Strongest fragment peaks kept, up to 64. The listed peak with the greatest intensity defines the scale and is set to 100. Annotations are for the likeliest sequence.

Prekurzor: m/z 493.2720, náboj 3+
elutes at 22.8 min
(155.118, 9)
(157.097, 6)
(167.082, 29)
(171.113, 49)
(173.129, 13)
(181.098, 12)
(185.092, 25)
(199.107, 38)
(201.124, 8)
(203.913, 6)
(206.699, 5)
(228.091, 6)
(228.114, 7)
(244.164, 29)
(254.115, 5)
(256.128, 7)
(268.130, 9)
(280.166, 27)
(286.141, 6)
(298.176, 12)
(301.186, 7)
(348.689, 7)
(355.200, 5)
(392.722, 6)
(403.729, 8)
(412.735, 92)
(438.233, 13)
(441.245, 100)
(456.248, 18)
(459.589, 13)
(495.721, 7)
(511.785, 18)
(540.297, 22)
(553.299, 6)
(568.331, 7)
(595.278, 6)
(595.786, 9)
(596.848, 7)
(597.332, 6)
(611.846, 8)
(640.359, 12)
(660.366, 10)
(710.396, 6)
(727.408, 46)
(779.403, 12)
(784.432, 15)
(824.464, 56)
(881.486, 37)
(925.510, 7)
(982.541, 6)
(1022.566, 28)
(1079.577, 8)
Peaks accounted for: nothing assigned
ID: unknown
Precursor neutral mass: 1476.794 Da

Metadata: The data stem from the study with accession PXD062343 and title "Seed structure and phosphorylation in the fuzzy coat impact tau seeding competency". Derived from Homo sapiens. The study asks how tau filament core structure and phosphorylation of the disordered fuzzy coat affect tau seeding in primary neurons and mice. For the proteomics part, tau was phosphorylated in vitro with single kinases (CK1 delta, GSK3 beta, SAPK4) or a combination of all three. Excised gel bands were analysed by LC-MS/MS to map phosphorylation sites against untreated tau, with one run per treatment. Experimental condition: treatment: GSK3 beta kinase. Proteins were cut into peptides with trypsin. Setup: Orbitrap Exploris 480, HCD.